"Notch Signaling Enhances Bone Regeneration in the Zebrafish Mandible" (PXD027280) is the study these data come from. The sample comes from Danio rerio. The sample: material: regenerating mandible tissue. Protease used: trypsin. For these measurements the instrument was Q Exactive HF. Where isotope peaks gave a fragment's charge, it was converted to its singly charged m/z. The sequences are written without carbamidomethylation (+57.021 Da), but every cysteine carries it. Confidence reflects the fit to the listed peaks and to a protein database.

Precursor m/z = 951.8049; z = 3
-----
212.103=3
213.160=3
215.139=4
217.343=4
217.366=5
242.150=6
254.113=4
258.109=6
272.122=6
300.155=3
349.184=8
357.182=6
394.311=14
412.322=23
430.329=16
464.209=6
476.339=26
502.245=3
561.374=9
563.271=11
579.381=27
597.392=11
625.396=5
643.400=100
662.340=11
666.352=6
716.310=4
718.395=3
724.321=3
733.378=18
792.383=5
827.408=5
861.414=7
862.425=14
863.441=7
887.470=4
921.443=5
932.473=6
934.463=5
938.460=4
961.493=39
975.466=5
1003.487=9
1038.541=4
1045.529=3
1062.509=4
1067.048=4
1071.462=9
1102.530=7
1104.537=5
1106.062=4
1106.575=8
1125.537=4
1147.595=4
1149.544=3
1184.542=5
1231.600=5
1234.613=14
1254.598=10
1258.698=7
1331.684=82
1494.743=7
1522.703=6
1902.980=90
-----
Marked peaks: 349.18 -> y3 +SSR; 464.21 -> y4 +D; 563.27 -> y5 +V; 662.34 -> y6 +V; 733.38 -> y7 +A; 862.43 -> y8 +E; 961.49 -> y9 +V; 1147.60 -> y11 +SV; 1234.61 -> y12 +S; 1331.68 -> y13 +P; 666.35 -> y13 2+; 1494.74 -> y14 +Y; 861.41 -> b8; 1003.49 -> b10 +AA; 1231.60 -> b12 +VE; 1522.70 -> b14 +QY; 242.15 -> internal-AAV; 254.11 -> internal-PSS-H2O; 272.12 -> internal-PSS; 300.16 -> internal-GEL
ID: NTGELFAQAAVEQYPSSVVEAVVDSSR
Est. probability: 99%
PTMs: none | Matched intensity: 35% | Bonds covered: 14 of 26 | Protein: Adaptin ear-binding coat-associated protein 2 (necap2, F1RAQ5) | Taxon: Danio rerio | Measured neutral mass: 2852.393 Da